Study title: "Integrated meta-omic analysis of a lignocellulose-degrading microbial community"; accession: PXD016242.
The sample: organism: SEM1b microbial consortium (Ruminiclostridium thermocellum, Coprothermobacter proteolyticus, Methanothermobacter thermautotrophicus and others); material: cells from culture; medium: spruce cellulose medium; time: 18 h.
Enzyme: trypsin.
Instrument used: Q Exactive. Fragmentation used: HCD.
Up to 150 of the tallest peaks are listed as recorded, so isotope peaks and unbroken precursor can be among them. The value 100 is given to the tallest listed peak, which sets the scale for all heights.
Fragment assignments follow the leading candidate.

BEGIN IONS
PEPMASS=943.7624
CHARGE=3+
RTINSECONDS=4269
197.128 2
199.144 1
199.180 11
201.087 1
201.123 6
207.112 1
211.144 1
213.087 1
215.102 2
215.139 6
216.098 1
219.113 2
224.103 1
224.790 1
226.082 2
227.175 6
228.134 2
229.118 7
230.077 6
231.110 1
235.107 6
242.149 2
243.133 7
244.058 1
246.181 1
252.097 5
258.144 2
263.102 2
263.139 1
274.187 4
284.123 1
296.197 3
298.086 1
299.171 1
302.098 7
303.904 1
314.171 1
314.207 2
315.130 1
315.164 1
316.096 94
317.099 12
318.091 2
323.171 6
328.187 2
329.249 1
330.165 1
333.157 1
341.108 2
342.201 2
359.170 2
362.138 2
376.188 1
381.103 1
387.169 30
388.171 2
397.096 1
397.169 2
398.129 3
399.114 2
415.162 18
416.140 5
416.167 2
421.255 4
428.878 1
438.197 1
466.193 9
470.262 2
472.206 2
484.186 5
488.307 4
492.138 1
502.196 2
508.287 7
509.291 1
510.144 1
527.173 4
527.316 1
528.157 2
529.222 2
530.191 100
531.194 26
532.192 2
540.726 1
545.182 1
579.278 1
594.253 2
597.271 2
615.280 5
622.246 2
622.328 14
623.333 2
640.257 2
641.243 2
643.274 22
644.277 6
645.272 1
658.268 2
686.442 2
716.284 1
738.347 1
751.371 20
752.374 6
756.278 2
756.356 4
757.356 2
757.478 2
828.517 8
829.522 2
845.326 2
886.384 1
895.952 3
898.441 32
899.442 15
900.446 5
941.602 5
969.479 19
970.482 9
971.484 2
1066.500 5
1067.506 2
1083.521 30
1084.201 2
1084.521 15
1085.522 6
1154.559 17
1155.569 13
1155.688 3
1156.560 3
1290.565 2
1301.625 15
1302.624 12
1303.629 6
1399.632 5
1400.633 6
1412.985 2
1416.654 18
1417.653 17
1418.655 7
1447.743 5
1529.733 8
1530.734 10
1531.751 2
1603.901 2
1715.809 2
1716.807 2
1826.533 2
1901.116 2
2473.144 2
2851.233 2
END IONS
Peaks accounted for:
  274.187 y2 +VR
  421.255 y3 +F
  508.287 y4 +S
  622.328 y5 +N
  751.371 y6 +E
  376.188 y6 2+
  898.441 y7 +F
  969.479 y8 +A
  1083.521 y9 +N
  1154.559 y10 +A
  1301.625 y11 +F
  1416.654 y12 +D
  1529.733 y13 +I
  1715.809 y15 +GE
  316.096 b3 +(-17.03)-QGM(+15.99)
  415.162 b4 +V
  530.191 b5 +D
  643.274 b6 +I
  756.356 b7 +L
  1066.500 y9-NH3
  1399.632 y12-NH3
  252.097 b3-CH4SO
  298.086 b3-H2O
  466.193 b5-CH4SO
  579.278 b6-CH4SO
  738.347 b7-H2O
  387.169 a4
  502.196 a5
  615.280 a6
  199.180 int(IL-CO)
  201.123 int(DI-CO)
  207.112 int(SF-CO)
  215.102 int(VD)
  215.139 int(LE-CO)
  219.113 int(FA)
  227.175 int(IL)
  229.118 int(DI)
  230.077 int(ND)
  235.107 int(SF)
  243.133 int(LE)
  263.102 int(DF)
  302.098 int(DGE)
  328.187 int(VDI)
  333.157 int(FAN)
  342.201 int(DIL)
  362.138 int(M(+15.99)VD)
  416.140 int(ENDG)
  470.262 int(ILEN)
  472.206 int(LEND)
  317.099 b3 13C
  388.171 a4 13C
  416.167 b4 13C
  509.291 y4 13C
  531.194 b5 13C
  623.333 y5 13C
  644.277 b6 13C
  752.374 y6 13C
  757.356 b7 13C
  899.442 y7 13C
  900.446 y7 13C2
  970.482 y8 13C
  971.484 y8 13C2
  1067.506 y9-NH3 13C
  1084.521 y9 13C
  1085.522 y9 13C2
  1155.569 y10 13C
  1302.624 y11 13C
  1303.629 y11 13C2
  1400.633 y12-NH3 13C
  1417.653 y12 13C
  1418.655 y12 13C2
  1530.734 y13 13C
  1716.807 y15 13C
Candidates, best first:
  (-17.03)-QGM(+15.99)VDILENDGEIDFANAFENSFVR, probability 0.99
Modifications: cyclisation to pyroglutamate on the N-terminus and oxidation on M3; Elemental formula: C123H181N31O44S; Precursor error: +1.9 ppm; Matched intensity: 83%; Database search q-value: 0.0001; From protein: 4-hydroxy-3-methylbut-2-enyl diphosphate reductase (ispH, A3DDC0); Protein positions: 282-306; Taxon: Acetivibrio thermocellus; Observed mass: 2828.265 Da